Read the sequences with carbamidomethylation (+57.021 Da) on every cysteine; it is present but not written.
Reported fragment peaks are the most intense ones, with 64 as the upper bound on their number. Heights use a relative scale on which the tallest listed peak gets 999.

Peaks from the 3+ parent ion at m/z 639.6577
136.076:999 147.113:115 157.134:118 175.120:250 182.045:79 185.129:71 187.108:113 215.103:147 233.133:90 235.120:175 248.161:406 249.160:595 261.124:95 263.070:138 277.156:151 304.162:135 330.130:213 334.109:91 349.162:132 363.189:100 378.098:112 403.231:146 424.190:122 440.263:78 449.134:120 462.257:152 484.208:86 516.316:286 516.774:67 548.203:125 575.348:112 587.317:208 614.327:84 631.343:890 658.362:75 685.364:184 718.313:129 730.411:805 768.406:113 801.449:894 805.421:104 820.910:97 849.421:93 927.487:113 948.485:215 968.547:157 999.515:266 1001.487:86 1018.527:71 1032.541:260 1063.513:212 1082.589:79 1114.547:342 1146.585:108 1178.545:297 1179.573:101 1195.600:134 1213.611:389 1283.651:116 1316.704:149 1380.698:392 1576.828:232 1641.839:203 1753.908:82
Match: YLM[Oxidation]LPHNPNM[Oxidation]VIVDTK, high, 98%
Mods: oxidation on M3 and oxidation on M10 | Chemical formula: C85H137N21O25S2 | Theoretical neutral mass: 1915.9536 Da | Precursor mass error: -1.2 ppm | Explained intensity: 35% | Residues whose order the peaks leave open: P8-I12
Ions assigned:
| m/z | ion |
|---|---|
| 136.076 | immonium Y |
| 147.113 | y1 |
| 248.161 | y2 |
| 249.160 | a2 |
| 277.156 | b2 |
| 349.162 | int(PHN) |
| 363.189 | y3 |
| 424.190 | b3 |
| 462.257 | y4 |
| 516.774 | y9^2+ |
| 820.910 | y14^2+ |
| 968.547 | y9-64 |
| 1032.541 | y9 |
| 1082.589 | y10-64 |
| 1146.585 | y10 |
| 1179.573 | b10-64 |
| 1283.651 | y11 |
| 1316.704 | y12-64 |
| 1380.698 | y12 |
| 1576.828 | y14-64 |
| 1753.908 | y15 |

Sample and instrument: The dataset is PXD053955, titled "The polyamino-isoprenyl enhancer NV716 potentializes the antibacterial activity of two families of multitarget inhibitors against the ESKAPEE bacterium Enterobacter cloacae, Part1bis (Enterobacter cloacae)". Sample: Enterobacter cloacae. Experimental condition: strain: ATCC 23355; material: cell lysate; extract: streptavidin enrichment of click-labelled proteins. Protease: trypsin. MS instrument: Q Exactive Plus. The peak lists were processed by MaxQuant, which moves fragments of known charge to their 1+ m/z.